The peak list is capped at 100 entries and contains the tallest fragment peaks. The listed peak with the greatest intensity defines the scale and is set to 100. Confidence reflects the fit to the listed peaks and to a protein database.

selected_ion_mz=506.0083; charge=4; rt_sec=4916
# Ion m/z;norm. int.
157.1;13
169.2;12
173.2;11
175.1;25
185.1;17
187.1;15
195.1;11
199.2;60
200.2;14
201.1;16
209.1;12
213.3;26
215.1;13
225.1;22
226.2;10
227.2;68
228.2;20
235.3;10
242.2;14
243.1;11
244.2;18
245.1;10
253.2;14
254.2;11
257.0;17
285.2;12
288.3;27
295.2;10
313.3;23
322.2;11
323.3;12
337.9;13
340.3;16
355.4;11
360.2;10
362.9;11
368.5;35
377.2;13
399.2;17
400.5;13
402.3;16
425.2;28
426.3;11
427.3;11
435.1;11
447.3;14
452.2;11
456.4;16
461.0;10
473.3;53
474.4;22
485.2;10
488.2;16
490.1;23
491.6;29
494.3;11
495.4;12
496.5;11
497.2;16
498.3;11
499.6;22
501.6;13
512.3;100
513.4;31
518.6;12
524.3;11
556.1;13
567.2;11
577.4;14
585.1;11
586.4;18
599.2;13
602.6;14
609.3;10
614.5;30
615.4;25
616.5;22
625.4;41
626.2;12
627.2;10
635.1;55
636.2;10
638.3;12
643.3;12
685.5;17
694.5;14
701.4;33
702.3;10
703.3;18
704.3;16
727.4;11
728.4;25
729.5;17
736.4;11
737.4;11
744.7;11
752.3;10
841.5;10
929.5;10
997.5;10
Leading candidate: [Delta:H(2)C(2)]-ISIEM[Oxidation]HGTLEDQLSHLR [0.80]
Identified fragments: {"y4": 512.3, "b2": 227.2, "a2": 199.2, "y11++ or b11++": 635.1, "y5": 625.4, "y4 M+1": 513.4, "y3": 425.2, "y2": 288.3, "y1": 175.1, "b3": 340.3, "b8++": 456.4, "b10++": 577.4, "y9++": 556.1, "b3-H2O": 322.2, "y4-H2O": 494.3, "y3 M+1": 426.3, "y8": 997.5, "y14++": 841.5}

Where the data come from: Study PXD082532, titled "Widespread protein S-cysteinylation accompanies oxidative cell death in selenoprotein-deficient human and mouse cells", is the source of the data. Species listed for the study: Homo sapiens and Mus musculus. Proteins were cut into peptides with trypsin. Acquired on Orbitrap Fusion Lumos with HCD. Fragment masses are of low resolution, good to about 0.5 m/z.